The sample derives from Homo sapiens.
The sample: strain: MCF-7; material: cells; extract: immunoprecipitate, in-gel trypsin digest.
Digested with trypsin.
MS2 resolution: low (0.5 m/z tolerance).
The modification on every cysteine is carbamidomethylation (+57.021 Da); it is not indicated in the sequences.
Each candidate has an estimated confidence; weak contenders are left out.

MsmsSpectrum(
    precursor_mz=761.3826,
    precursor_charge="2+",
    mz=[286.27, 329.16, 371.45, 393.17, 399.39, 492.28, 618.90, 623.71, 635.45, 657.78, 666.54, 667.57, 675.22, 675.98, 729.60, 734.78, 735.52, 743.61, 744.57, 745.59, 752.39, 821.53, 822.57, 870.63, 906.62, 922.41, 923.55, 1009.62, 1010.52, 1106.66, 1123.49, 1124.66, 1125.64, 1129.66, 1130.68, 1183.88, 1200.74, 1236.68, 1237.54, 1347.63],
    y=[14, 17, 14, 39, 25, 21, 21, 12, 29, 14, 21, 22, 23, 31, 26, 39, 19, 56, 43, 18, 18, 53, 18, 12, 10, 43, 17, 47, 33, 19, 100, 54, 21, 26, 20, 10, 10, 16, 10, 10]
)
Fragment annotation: 393.17 y3, 492.28 y4, 635.45 y5, 821.53 y7, 922.41 y8, 1009.62 y9, 1123.49 y10, 1236.68 y11, 618.90 y11++, 286.27 b3, 399.39 b4, 1129.66 b11, 1200.74 b12, 1347.63 b13, 666.54 y12-H2O++, 870.63 b9-NH3, 371.45 a4, 752.39 precursor-H2O++, 822.57 y7 iso1, 923.55 y8 iso1, 1010.52 y9 iso1, 1124.66 y10 iso1, 1130.68 b11 iso1, 1237.54 y11 iso1
Possible identities:
1. TALINSTGEE(+14.02)VAM(+15.99)R [85%]
2. TALINSTGE(+14.02)EVAM(+15.99)R [5%]
The site of the modification is ambiguous.
Modifications: methylation on E10 and oxidation on M13
Mass error: +0.1 ppm
Bond coverage: 10 of 13
Protein's organism: Homo sapiens
Order taken from the database: T1-L3, G8-E9